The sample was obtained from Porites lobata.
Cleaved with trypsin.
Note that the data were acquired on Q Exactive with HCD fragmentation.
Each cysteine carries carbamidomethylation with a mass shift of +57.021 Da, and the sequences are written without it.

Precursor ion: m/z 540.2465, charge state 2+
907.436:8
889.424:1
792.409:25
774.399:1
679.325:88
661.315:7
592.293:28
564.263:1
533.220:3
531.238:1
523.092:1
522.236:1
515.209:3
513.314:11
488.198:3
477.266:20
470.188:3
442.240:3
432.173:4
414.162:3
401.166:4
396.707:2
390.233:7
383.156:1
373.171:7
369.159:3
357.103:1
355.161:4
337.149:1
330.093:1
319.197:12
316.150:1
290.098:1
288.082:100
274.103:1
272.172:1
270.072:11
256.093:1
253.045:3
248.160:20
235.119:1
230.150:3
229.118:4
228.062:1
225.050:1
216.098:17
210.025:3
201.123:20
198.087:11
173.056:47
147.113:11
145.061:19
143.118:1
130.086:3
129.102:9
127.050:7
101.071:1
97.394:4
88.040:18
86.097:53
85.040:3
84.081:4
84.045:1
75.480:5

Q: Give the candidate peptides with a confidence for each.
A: DGDLSDSAATK
Confidence: 99%

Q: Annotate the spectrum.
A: {"y1": 147.11, "y2": 248.16, "y3": 319.20, "y4": 390.23, "y5": 477.27, "y6": 592.29, "y7": 679.33, "y8": 792.41, "y8 2+": 396.71, "y9": 907.44, "b2": 173.06, "b3": 288.08, "b4": 401.17, "b5": 488.20, "y1-H2O": 129.10, "y1-NH3": 130.09, "y2-H2O": 230.15, "y7-H2O": 661.32, "y8-H2O": 774.40, "y9-H2O": 889.42, "b3-H2O": 270.07, "b4-H2O": 383.16, "b5-H2O": 470.19, "a1": 88.04, "a2": 145.06, "a4": 373.17, "precursor-H2O 2+": 531.24, "internal-LS": 201.12, "internal-DL": 229.12, "internal-DSA-H2O": 256.09, "internal-DSA": 274.10, "internal-SDS": 290.10, "internal-DLS": 316.15, "K-NH3 immonium": 84.08, "L/I immonium": 86.10}

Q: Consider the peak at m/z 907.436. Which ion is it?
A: The signal at m/z 907.436 corresponds to y9, namely the last 9 residues (DLSDSAATK), charge 1+.

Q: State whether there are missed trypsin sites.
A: Missed cleavages: none.

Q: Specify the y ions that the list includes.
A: y1, y2, y3, y4, y5, y6, y7, y8 and y9.

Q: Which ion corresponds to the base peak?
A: m/z 288.082 corresponds to b3, i.e. the first 3 residues (DGD), charge 1+.